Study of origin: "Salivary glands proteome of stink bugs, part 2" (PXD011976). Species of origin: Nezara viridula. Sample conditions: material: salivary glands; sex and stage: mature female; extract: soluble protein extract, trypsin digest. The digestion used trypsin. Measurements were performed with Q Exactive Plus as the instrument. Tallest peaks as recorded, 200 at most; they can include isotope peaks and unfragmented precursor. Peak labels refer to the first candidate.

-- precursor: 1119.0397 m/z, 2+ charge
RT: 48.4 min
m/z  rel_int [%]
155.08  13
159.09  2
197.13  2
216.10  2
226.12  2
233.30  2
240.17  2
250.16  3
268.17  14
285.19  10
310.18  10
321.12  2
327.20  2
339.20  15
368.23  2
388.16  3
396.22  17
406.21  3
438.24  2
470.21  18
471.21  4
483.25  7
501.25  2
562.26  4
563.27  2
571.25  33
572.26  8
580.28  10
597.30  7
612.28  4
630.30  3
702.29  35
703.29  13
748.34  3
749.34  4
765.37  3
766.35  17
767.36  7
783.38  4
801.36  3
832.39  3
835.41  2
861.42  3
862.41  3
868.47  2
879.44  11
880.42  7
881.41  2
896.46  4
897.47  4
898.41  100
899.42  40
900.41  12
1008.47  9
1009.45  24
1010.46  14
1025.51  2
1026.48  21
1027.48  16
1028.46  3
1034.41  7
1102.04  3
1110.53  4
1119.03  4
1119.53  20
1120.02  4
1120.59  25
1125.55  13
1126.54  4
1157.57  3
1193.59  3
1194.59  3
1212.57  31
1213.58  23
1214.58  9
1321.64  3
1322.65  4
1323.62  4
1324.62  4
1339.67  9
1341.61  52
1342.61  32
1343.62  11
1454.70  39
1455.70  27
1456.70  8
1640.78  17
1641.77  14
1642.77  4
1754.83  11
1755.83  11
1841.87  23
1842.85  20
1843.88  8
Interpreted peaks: 310.18: y2; 470.21: y3; 571.25: y4; 702.29: y5; 801.36: y6; 898.41: y7; 1026.48: y8; 1125.55: y9; 1212.57: y10; 1341.61: y11; 1454.70: y12; 1640.78: y13; 1754.83: y14; 1841.87: y15; 155.08: b2; 268.17: b3; 396.22: b4; 483.25: b5; 597.30: b6; 783.38: b7; 896.46: b8; 1025.51: b9; 1339.67: b12; 1009.45: y8-NH3; 1323.62: y11-H2O; 250.16: b3-H2O; 580.28: b6-NH3; 765.37: b7-H2O; 766.35: b7-NH3; 879.44: b8-NH3; 1193.59: b11-H2O; 1321.64: b12-H2O; 1322.65: b12-NH3; 240.17: a3; 368.23: a4; 868.47: a8; 1110.53: precursor-NH3(2+); 197.13: int(PV); 216.10: int(QS); 226.12: int(QP); 339.20: int(PLQ); 388.16: int(SNW); 159.09: immonium W; 471.21: y3+i; 572.26: y4+i; 703.29: y5+i; 767.36: b7-NH3+i; 897.47: b8+i; 899.42: y7+i; 900.41: y7+2i; 1010.46: y8-NH3+i; 1027.48: y8+i; 1194.59: b11-H2O+i; 1213.58: y10+i; 1214.58: y10+2i; 1324.62: y11-H2O+i; 1342.61: y11+i; 1343.62: y11+2i; 1455.70: y12+i; 1456.70: y12+2i; 1641.77: y13+i; 1642.77: y13+2i; 1755.83: y14+i
Top candidate: GPLQSNWIESVQPVMTC(cam)YK - 99%
Modified residues: carbamidomethylation on C17 | Error: -0.4 ppm | Source protein: Phosphatidylinositol transfer protein N-terminal domain-containing protein (NEZAVI_LOCUS28, A0A9P0DYD7) | Residues: 208-226